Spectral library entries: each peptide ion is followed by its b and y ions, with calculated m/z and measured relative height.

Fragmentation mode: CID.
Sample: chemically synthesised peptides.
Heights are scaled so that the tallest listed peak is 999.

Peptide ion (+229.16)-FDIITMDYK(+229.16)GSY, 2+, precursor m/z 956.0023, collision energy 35
377.239 90 b1
492.266 929 b2
605.350 380 b3
683.393 160 y4
718.434 340 b4
767.887 10 y11(2+)
793.439 450 b9(2+)
819.481 150 b5
821.949 140 b10(2+)
846.456 999 y5
865.465 330 b11(2+)
961.483 60 y6
1065.549 729 b7
1092.523 160 y7
1193.571 410 y8
1228.612 50 b8
1306.655 260 y9
1419.739 320 y10
1534.766 80 y11

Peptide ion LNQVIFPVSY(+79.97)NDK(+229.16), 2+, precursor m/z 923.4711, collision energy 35
356.193 30 b3
376.276 200 y1
455.261 110 b4
491.303 30 y2
566.268 30 y7(2+)
568.345 210 b5
605.346 30 y3
639.802 90 y8(2+)
696.344 30 y9(2+)
715.414 210 b6
745.878 30 y10(2+)
809.908 70 y11(2+)
812.466 30 b7
848.375 90 y4
866.929 80 y12(2+)
911.535 90 b8
935.407 180 y5
998.567 50 b9
1034.476 70 y6
1131.528 999 y7
1241.597 20 b10
1278.597 859 y8
1355.640 40 b11
1391.681 200 y9
1470.667 90 b12
1490.749 20 y10

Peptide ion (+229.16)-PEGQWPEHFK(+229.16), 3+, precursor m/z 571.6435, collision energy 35
330.705 859 y3(2+)
376.276 529 y1
395.226 40 y4(2+)
443.753 919 y5(2+)
456.266 120 b2
513.287 70 b3
523.344 999 y2
536.792 260 y6(2+)
595.793 629 b8(2+)
600.822 20 y7(2+)
629.333 140 y8(2+)
641.346 609 b4
660.403 450 y3
669.327 290 b9(2+)
789.446 160 y4
827.425 849 b5
886.498 240 y5
1053.520 290 b7
1190.579 10 b8